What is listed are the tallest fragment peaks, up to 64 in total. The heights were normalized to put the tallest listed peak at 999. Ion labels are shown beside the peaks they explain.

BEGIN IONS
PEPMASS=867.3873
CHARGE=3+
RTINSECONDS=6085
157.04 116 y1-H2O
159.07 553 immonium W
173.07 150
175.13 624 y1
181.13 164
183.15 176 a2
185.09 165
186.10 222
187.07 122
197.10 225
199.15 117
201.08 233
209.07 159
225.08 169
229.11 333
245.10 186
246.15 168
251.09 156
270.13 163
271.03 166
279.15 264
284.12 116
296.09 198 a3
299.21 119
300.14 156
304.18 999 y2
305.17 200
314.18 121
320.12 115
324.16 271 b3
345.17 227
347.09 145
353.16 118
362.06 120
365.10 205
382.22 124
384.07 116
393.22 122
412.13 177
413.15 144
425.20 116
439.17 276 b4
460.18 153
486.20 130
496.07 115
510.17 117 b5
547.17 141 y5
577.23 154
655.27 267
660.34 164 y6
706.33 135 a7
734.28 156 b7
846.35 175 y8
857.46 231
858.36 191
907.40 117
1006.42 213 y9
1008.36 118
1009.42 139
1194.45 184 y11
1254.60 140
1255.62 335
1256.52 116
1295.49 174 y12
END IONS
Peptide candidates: {"(-17.03)-QVIDASHAEGKWTGMC(+57.02)GELAGDER": 0.99}
Chemical formula: C108H166N32O39S2
Bonds covered: 12 of 23
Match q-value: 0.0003
Residues the ladder does not order: Q1-I3, S6-H7, A8-W12, G14-M15, G17-E18, A20-D22

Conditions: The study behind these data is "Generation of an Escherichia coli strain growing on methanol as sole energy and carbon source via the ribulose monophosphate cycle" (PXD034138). The sample originates from Escherichia coli. The study compares the proteome of an ancestral methanol-dependent Escherichia coli strain (BW25113 ΔfrmA ΔtpiA expressing mdh, hps and phi) grown on methanol plus pyruvate with that of an evolved synthetic methylotroph grown on methanol alone. Five biological replicate cultures per strain were harvested at mid-exponential phase and analysed by label-free proteomics. Digest: trypsin. Instrument for these spectra: Orbitrap Fusion Lumos. The fragment scans are low resolution (about ±0.5 m/z).